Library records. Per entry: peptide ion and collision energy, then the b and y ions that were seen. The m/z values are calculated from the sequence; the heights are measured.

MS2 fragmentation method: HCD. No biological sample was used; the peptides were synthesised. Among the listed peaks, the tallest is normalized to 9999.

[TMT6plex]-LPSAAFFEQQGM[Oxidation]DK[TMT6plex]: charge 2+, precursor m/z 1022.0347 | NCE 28
343.254 | 9999 (b1+)
376.276 | 4399 (y1+)
440.307 | 200 (b2+)
491.303 | 600 (y2+)
527.339 | 500 (b3+)
598.376 | 1000 (b4+)
638.338 | 100 (y3+)
669.413 | 1100 (b5+)
695.360 | 800 (y4+)
816.482 | 800 (b6+)
823.418 | 400 (y5+)
850.911 | 1500 (y13++)
951.477 | 600 (y6+)
963.550 | 500 (b7+)
1080.519 | 300 (y7+)
1092.593 | 500 (b8+)
1220.651 | 200 (b9+)
1227.588 | 300 (y8+)
1348.710 | 200 (b10+)
1374.656 | 200 (y9+)
1445.693 | 100 (y10+)
1667.794 | 100 (b13+)
1700.815 | 500 (y13+)

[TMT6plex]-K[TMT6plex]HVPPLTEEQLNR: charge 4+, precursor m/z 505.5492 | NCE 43
175.119 | 1600 (y1+)
242.167 | 200 (b2+++)
275.190 | 400 (b3+++)
289.162 | 800 (y2+)
294.218 | 900 (b1++)
307.541 | 800 (b4+++)
362.747 | 7499 (b2++)
402.246 | 1100 (y3+)
412.281 | 9999 (b3++)
460.808 | 1100 (b4++)
530.305 | 1100 (y4+)
565.876 | 200 (b6++)
587.428 | 700 (b1+)
659.347 | 900 (y5+)
724.487 | 800 (b2+)
788.390 | 500 (y6+)
823.555 | 600 (b3+)
889.437 | 400 (y7+)

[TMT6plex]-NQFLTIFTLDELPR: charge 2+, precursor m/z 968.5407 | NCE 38
175.119 | 1800 (y1+)
272.172 | 3401 (y2+)
344.213 | 4799 (b1+)
385.256 | 3899 (y3+)
472.272 | 5497 (b2+)
514.298 | 9999 (y4+)
619.340 | 4599 (b3+)
629.325 | 800 (y5+)
732.424 | 3300 (b4+)
742.409 | 500 (y6+)
833.472 | 3601 (b5+)
843.457 | 700 (y7+)
946.556 | 2600 (b6+)
990.525 | 1300 (y8+)
1093.624 | 1000 (b7+)
1103.609 | 900 (y9+)
1194.672 | 500 (b8+)
1204.657 | 1600 (y10+)
1317.741 | 1100 (y11+)
1422.783 | 600 (b10+)
1464.810 | 900 (y12+)
1551.826 | 300 (b11+)
1592.868 | 300 (y13+)

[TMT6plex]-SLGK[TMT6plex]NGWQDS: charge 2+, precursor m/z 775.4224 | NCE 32
317.202 | 1300 (b1+)
349.135 | 300 (y3+)
430.286 | 1000 (b2+)
479.808 | 1200 (b5++)
487.308 | 300 (b3+)
508.319 | 800 (b6++)
601.358 | 2099 (b7++)
617.325 | 100 (y9++)
665.388 | 3300 (b8++)
722.901 | 9999 (b9++)
844.566 | 200 (b4+)
958.609 | 100 (b5+)
1063.537 | 100 (y7+)
1120.558 | 700 (y8+)
1201.709 | 100 (b7+)
1233.642 | 200 (y9+)

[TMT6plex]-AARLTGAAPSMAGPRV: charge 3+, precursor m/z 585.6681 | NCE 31
118.086 | 455 (y1+)
264.676 | 6365 (b3++)
301.207 | 455 (b1+)
321.218 | 909 (b4++)
371.240 | 1364 (y3+)
371.742 | 1364 (b5++)
372.244 | 909 (b2+)
400.253 | 1819 (b6++)
407.716 | 9999 (y8++)
428.262 | 2727 (y4+)
435.772 | 3182 (b7++)
443.234 | 1819 (y9++)
471.290 | 8634 (b8++)
499.299 | 3182 (y5+)
519.817 | 1364 (b9++)
563.333 | 5910 (b10++)
628.853 | 9089 (b11++)
630.339 | 2272 (y6+)
664.371 | 9089 (b12++)
692.882 | 9999 (b13++)
717.371 | 3182 (y7+)
727.898 | 455 (y15++)
814.424 | 9999 (y8+)
885.461 | 2272 (y9+)
941.573 | 1819 (b8+)
956.498 | 909 (y10+)
1013.520 | 1364 (y11+)
1114.567 | 909 (y12+)
1227.651 | 455 (y13+)

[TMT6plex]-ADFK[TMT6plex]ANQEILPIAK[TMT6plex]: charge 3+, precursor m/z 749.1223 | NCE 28
301.207 | 200 (b1+)
329.228 | 700 (y4++)
376.276 | 700 (y1+)
385.771 | 300 (y5++)
416.234 | 900 (b2+)
447.313 | 1100 (y2+)
460.784 | 200 (b4++)
496.302 | 300 (b5++)
553.324 | 600 (b6++)
560.397 | 400 (y3+)
617.353 | 1200 (b7++)
657.450 | 8300 (y4+)
681.875 | 4899 (b8++)
738.417 | 7001 (b9++)
770.534 | 1899 (y5+)
794.959 | 9999 (b10++)
842.032 | 100 (y11++)
843.485 | 300 (b11++)
883.618 | 600 (y6+)
900.027 | 300 (b12++)
915.566 | 800 (y12++)
935.546 | 200 (b13++)
973.080 | 100 (y13++)
1012.660 | 200 (y7+)

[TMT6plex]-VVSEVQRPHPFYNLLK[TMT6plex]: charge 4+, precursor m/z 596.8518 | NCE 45
329.239 | 2199 (b1+)
376.276 | 7201 (y1+)
421.245 | 300 (b9+++)
428.307 | 1400 (b2+)
453.596 | 100 (b10+++)
489.360 | 5000 (y2+)
514.309 | 2199 (b7++)
515.339 | 1000 (b3+)
562.339 | 300 (y7++)
562.835 | 1000 (b8++)
602.444 | 1200 (y3+)
630.869 | 500 (y8++)
631.364 | 9999 (b9++)
644.382 | 2800 (b4+)
679.891 | 200 (b10++)
716.487 | 1000 (y4+)
743.450 | 1200 (b5+)
753.425 | 700 (b11++)
821.475 | 300 (y11++)
834.957 | 100 (b12++)
871.509 | 800 (b6+)
879.550 | 500 (y5+)
891.978 | 300 (b13++)
1026.619 | 200 (y6+)
1027.610 | 200 (b7+)
1124.662 | 200 (b8+)
1261.721 | 100 (b9+)

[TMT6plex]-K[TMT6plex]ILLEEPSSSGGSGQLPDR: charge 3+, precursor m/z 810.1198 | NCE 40
175.119 | 5297 (y1+)
290.146 | 200 (y2+)
294.218 | 2800 (b1++)
350.760 | 5200 (b2++)
387.199 | 3000 (y3+)
407.302 | 9999 (b3++)
463.844 | 5600 (b4++)
500.283 | 900 (y4+)
528.365 | 8900 (b5++)
587.428 | 2800 (b1+)
592.886 | 5600 (b6++)
622.797 | 200 (y13++)
628.341 | 300 (y5+)
641.413 | 1300 (b7++)
684.929 | 600 (b8++)
685.363 | 1000 (y6+)
700.512 | 1899 (b2+)
728.445 | 200 (b9++)
771.961 | 100 (b10++)
772.395 | 700 (y7+)
800.472 | 200 (b11++)
813.596 | 2400 (b3+)
828.982 | 300 (b12++)
829.416 | 1100 (y8+)
886.438 | 2700 (y9+)
901.009 | 100 (b14++)
926.680 | 1600 (b4+)
973.470 | 2500 (y10+)
1055.723 | 2300 (b5+)
1060.502 | 2600 (y11+)
1127.620 | 100 (b18++)
1147.534 | 3100 (y12+)
1184.766 | 1500 (b6+)
1244.587 | 5800 (y13+)
1373.629 | 800 (y14+)
1502.672 | 700 (y15+)
1615.756 | 600 (y16+)
1728.840 | 300 (y17+)
1841.924 | 100 (y18+)

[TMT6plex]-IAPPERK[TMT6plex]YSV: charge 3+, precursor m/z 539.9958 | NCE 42
118.086 | 200 (y1+)
205.118 | 600 (y2+)
343.254 | 3798 (b1+)
414.291 | 9999 (b2+)
441.274 | 900 (y5++)
447.274 | 400 (b6++)
511.344 | 500 (b3+)
554.322 | 400 (y7++)
602.848 | 2600 (y8++)
638.367 | 1999 (y9++)
725.440 | 800 (y4+)
737.440 | 600 (b5+)
881.541 | 200 (y5+)
893.541 | 300 (b6+)
1107.636 | 300 (y7+)
1204.689 | 500 (y8+)
1275.726 | 200 (y9+)

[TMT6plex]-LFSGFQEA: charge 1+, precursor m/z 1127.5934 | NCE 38
343.254 | 9999 (b1+)
347.156 | 100 (y3+)
490.323 | 4899 (b2+)
577.355 | 3300 (b3+)
634.376 | 3999 (b4+)
781.445 | 1899 (b5+)
909.503 | 1100 (b6+)
1038.546 | 500 (b7+)

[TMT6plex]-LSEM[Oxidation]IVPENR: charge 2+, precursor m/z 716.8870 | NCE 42
175.119 | 6000 (y1+)
289.162 | 9999 (y2+)
343.254 | 4899 (b1+)
418.204 | 200 (y3+)
430.286 | 2700 (b2+)
515.257 | 4699 (y4+)
559.329 | 5000 (b3+)
614.326 | 1000 (y5+)
706.364 | 1400 (b4+)
819.448 | 400 (b5+)

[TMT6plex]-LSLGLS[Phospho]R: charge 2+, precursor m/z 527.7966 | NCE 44
175.119 | 9999 (y1+)
343.254 | 3999 (b1+)
430.286 | 6801 (b2+)
543.370 | 3701 (b3+)
600.392 | 2700 (b4+)